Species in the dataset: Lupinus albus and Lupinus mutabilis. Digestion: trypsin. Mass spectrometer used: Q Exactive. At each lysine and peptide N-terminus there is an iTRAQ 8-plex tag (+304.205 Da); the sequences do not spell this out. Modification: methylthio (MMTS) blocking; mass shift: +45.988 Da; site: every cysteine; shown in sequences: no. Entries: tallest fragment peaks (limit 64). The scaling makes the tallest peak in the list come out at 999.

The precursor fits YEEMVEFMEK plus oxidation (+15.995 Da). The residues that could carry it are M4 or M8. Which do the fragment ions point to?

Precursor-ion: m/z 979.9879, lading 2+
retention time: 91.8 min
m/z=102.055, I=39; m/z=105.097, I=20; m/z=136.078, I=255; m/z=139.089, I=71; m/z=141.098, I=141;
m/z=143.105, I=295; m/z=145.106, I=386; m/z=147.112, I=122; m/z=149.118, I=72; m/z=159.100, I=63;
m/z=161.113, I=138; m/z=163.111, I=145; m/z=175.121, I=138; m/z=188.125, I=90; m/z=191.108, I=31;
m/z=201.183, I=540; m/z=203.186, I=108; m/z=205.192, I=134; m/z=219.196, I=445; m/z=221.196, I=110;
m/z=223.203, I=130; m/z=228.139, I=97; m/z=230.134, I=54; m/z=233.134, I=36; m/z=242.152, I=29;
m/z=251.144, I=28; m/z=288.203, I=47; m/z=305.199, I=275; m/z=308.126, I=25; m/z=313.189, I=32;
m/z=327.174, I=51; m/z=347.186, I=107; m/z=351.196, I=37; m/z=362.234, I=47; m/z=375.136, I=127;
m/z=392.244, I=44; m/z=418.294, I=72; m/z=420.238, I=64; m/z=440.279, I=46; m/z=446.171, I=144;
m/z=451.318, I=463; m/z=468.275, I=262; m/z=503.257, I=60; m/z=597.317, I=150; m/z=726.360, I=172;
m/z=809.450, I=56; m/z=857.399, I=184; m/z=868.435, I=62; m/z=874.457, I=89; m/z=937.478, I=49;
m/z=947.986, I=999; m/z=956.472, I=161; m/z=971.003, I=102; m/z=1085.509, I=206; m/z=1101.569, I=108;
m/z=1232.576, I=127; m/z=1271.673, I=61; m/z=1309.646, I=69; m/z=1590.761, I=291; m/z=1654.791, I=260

The modified residue is M8: YEEMVEFM(+15.99)EK. The site that agrees with b4 at 857.399, b5 at 956.472 and b6 at 1085.509 is M8 and not M4.

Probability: 99%
Fragment ions: 102.055 is imm. E | 440.279 is a1 | 451.318 is y1 | 468.275 is b1 | 597.317 is b2 | 726.360 is b3 | 857.399 is b4 | 874.457 is y4 | 947.986 is precursor-CH4SO²⁺ | 956.472 is b5 | 1085.509 is b6 | 1232.576 is b7